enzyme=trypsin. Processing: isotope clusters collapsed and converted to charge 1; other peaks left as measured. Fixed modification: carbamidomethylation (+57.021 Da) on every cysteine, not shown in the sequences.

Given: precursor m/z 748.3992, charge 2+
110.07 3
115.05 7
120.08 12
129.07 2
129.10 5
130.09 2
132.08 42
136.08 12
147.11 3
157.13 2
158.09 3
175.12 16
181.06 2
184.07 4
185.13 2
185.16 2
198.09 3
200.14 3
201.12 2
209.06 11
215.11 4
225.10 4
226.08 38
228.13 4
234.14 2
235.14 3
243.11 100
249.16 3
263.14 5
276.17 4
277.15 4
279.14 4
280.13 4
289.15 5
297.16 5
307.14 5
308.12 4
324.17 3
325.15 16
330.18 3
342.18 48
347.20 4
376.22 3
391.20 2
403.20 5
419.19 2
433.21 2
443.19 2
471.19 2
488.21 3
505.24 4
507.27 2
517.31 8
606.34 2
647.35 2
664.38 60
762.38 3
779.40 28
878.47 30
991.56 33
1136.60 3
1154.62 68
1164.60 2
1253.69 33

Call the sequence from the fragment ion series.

Precursor record: m/z 748.3992 | charge 2+ | neutral mass 1494.784 Da.

Reading the y ions from the C-terminus, with water plus a proton (19.018) as the start:
y1 175.12: +156.10 = R
y2 276.17: +101.05 = T
y3 347.20: +71.03 = A
y5 517.31: +170.11 = a gap that may be A + V, or G + L/I (this step gives no order)
y6 664.38: +147.07 = F
y7 779.40: +115.02 = D
y8 878.47: +99.07 = V
y9 991.56: +113.09 = L/I
y10 1154.62: +163.06 = Y
y11 1253.69: +99.07 = V
Last y ion to whole peptide (MH+): 242.10 = a gap that may be N + Q (this step gives no order)

The b series goes from the N-terminus, and its starting value is a proton (1.007):
b2 243.11: +242.10 = a gap that may be N + Q (this step gives no order)
b3 342.18: +99.07 = V
b4 505.24: +163.06 = Y

The steps fix <242.10>VYLVDF<170.11>ATR, where a mass stands for residues that they leave open. L = Leu or Ile.

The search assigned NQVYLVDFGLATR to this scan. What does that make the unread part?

242.10: NQ, 242.102 by calculation
170.11: GL, 170.106 by calculation
Peptide mass: 1494.783 Da (calculated).

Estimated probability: 0.99
Explained peaks: 120.08 = immonium F, 136.08 = immonium Y, 157.13 = internal LA-28, 158.09 = y1-17, 175.12 = y1, 185.13 = internal LA, 200.14 = internal QV-28, 215.11 = a2, 225.10 = b2-18, 226.08 = b2-17, 228.13 = internal QV, 235.14 = internal VY-28, 243.11 = b2, 249.16 = internal YL-28, 263.14 = internal VY, 276.17 = y2, 277.15 = internal YL, 324.17 = b3-18, 325.15 = b3-17, 330.18 = y3-17, 342.18 = b3, 347.20 = y3, 376.22 = internal VYL, 391.20 = internal QVY, 419.19 = internal VDFG, 433.21 = internal DFGL, 488.21 = b4-17, 505.24 = b4, 517.31 = y5, 647.35 = y6-17, 664.38 = y6, 762.38 = y7-17, 779.40 = y7, 878.47 = y8, 991.56 = y9, 1136.60 = y10-18, 1154.62 = y10, 1253.69 = y11